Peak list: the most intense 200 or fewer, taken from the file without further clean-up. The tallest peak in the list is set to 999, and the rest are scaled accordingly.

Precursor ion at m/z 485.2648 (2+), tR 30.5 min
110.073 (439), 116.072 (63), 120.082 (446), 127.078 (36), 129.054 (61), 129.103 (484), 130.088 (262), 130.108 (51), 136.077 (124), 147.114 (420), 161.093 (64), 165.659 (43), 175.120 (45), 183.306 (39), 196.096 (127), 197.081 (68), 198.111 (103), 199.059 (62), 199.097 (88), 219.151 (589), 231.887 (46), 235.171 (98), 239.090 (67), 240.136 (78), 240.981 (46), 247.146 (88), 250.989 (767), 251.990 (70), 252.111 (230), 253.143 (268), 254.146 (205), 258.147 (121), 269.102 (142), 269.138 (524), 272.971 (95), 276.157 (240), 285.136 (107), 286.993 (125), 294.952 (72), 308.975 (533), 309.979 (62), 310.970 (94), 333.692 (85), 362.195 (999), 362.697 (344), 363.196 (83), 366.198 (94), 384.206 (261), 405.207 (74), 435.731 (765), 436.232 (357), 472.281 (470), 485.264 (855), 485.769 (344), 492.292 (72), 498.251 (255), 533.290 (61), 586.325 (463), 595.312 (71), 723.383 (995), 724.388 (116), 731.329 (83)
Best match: VFHNPVEK (prob. 99%)
PTMs: none; Formula: C45H68N12O12; Monoisotopic mass: 968.5080 Da; Mass error: +7.3 ppm; Protein match: Transcription termination factor 2, mitochondrial (MTERF2, Q49AM1); Organism: Homo sapiens; Precursor neutral mass: 968.515 Da
Assigned peaks:
y(1) 147.114
y(2) 276.157
y(4) 472.281
y(5) 586.325
y(6) 723.383
y(6)++ 362.195
y(7)++ 435.731
b(2) 247.146
b(3) 384.206
b(4) 498.251
y(1)-H2O 129.103
y(1)-NH3 130.088
y(2)-H2O 258.147
b(3)-H2O 366.198
a(2) 219.151
precursor++ 485.264
internal HN 252.111
internal FH 285.136
imm(H) 110.073
imm(F) 120.082
y(1)-H2O isotope 130.108
y(6)++ isotope 362.697
y(6)++ 2nd isotope 363.196
y(7)++ isotope 436.232
precursor++ isotope 485.769
y(6) isotope 724.388

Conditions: The sample derives from Homo sapiens. The experiment used HCD for fragmentation.